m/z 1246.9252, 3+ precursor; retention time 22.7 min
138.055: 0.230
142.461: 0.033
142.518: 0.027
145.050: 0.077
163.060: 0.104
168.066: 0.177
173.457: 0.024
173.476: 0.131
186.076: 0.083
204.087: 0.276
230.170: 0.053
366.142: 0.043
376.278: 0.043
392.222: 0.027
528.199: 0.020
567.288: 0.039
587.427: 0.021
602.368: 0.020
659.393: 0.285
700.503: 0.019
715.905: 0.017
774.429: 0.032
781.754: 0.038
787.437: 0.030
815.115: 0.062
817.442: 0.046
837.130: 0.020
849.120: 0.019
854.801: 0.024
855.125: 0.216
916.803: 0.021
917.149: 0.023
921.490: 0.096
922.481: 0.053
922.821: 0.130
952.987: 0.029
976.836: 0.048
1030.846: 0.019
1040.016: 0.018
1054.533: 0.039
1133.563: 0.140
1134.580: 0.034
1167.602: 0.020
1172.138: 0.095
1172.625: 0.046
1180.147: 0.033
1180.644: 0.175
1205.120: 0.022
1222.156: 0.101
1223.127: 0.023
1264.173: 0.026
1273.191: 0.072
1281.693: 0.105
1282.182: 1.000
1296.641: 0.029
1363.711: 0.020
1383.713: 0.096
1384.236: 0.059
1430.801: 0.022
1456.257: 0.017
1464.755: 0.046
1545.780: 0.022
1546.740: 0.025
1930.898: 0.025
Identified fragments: 376.278 [y(1)]; 602.368 [y(3)]; 659.393 [y(4)]; 774.429 [y(5)]; 921.490 [y(6)]; 1133.563 [y(8)]; 567.288 [y(8)²⁺]; 1296.641 [y(9)]; 1546.740 [y(11)]; 587.427 [b(1)]; 700.503 [b(2)]; 138.055 [HexNAc fragment]; 168.066 [HexNAc-2H2O]; 186.076 [HexNAc-H2O]; 204.087 [HexNAc]; 366.142 [HexHexNAc]; 528.199 [Hex2HexNAc]; 787.437 [Y0³⁺]; 855.125 [Y1³⁺]; 922.821 [Y2³⁺]; 976.836 [Y3³⁺]; 1030.846 [Y4³⁺]; 1180.644 [Y0²⁺]; 1282.182 [Y1²⁺]; 1383.713 [Y2²⁺]; 1464.755 [Y3²⁺]; 1545.780 [Y4²⁺]; 230.170 [cleaved tag]
ID: [TMT6plex]-K[TMT6plex]LN[Glycan:HexNAc2Hex6]YSYPDFDGPEK[TMT6plex]
Match probability: 0.90
Explained intensity: 69% | Bonds covered: 10 of 13 | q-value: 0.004 | Order not shown by the fragments: Y4-S5, P7-D8, P12-E13

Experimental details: Taxon: Chlamydomonas reinhardtii. Experimental condition: material: extracellular vesicles from culture medium. Proteins were digested with trypsin. Spectra from Orbitrap Fusion, fragmentation method HCD.